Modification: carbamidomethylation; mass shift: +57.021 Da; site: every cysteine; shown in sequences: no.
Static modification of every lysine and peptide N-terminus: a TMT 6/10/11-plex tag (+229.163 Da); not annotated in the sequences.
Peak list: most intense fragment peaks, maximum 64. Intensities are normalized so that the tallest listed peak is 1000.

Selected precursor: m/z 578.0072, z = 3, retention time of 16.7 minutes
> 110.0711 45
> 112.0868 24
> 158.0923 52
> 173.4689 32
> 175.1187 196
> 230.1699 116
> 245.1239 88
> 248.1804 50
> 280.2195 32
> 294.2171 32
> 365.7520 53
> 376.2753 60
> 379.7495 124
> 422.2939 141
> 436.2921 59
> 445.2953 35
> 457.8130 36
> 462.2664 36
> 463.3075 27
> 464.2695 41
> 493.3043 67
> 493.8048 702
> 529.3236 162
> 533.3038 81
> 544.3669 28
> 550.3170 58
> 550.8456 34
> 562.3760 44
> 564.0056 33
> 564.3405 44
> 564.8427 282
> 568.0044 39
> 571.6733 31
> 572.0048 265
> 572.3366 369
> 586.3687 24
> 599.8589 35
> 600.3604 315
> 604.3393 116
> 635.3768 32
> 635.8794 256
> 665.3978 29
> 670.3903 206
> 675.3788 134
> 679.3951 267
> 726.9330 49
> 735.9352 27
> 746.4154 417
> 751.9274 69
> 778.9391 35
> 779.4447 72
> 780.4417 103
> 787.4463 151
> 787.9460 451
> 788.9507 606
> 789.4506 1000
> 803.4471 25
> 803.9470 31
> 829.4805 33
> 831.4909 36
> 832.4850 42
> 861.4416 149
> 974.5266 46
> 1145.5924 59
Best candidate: KGNLN(deam)AAAASLSR
Confidence: 99%
Not ruled out: none
Molecular formula: C68[13C]8H132N20[15N]2O23 | Mass error: -2.7 ppm | Matched intensity: 56% | Backbone bonds with an ion: 11 of 12 | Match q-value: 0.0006 | Taxon: Chaetomium thermophilum | Residues whose order the peaks leave open: G2-N3
Ions assigned: 112.0868 -> immonium R-NH3; 158.0923 -> y1-NH3; 175.1187 -> y1; 230.1699 -> whole tag; 245.1239 -> y2-NH3; 294.2171 -> b1²⁺; 379.7495 -> b3²⁺; 436.2921 -> b4²⁺; 462.2664 -> y4; 493.8048 -> b5²⁺; 529.3236 -> b6²⁺; 533.3038 -> y5; 564.8427 -> b7²⁺; 572.0048 -> prec-H2O³⁺; 572.3366 -> prec-NH3³⁺; 600.3604 -> b8²⁺; 604.3393 -> y6; 635.8794 -> b9²⁺; 670.3903 -> b10-H2O²⁺; 675.3788 -> y7; 679.3951 -> b10²⁺; 726.9330 -> b11-H2O²⁺; 735.9352 -> b11²⁺; 746.4154 -> y8; 861.4416 -> y9; 974.5266 -> y10; 1145.5924 -> y12

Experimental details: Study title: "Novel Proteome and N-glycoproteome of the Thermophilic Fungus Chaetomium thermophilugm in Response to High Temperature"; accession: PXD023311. The sample is from Thermochaetoides thermophila. Sample conditions: strain: CGMCC 3.17990; material: mycelium; medium: CCM medium; time: 3 days growth; temperature: 30, 50 and 55 °C mixed in one TMT set; fraction: 1. The protein sample was treated with trypsin for digestion. The instrument in this experiment was Q Exactive Plus; ions were fragmented by HCD.